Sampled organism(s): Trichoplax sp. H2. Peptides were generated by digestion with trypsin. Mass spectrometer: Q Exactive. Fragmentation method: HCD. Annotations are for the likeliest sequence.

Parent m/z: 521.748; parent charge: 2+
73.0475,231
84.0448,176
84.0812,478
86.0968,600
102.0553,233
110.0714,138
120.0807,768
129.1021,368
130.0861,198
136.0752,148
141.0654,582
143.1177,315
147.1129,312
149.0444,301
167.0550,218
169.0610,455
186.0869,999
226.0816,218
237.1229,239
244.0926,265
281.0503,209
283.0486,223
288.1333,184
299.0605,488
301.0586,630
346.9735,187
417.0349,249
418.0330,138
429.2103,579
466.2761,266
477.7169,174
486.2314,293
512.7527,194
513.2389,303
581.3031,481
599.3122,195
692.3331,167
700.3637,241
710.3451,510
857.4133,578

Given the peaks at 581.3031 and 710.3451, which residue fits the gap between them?
Taking the difference yields 129.0420, in agreement with glutamate (E), residue mass 129.0426.

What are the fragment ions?
147.1129 -> y1, 466.2761 -> y3, 581.3031 -> y4, 710.3451 -> y5, 857.4133 -> y6, 429.2103 -> y6++, 486.2314 -> y7++, 186.0869 -> b2, 129.1021 -> y1-H2O, 130.0861 -> y1-NH3, 692.3331 -> y5-H2O, 477.7169 -> y7-NH3++, 169.0610 -> b2-NH3, 513.2389 -> precursor-NH3++, 84.0448 -> imm E-H2O, 84.0812 -> imm K-NH3, 102.0553 -> imm E, 120.0807 -> imm F, 136.0752 -> imm Y

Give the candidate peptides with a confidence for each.
ANFEDRYK
Reliability: probable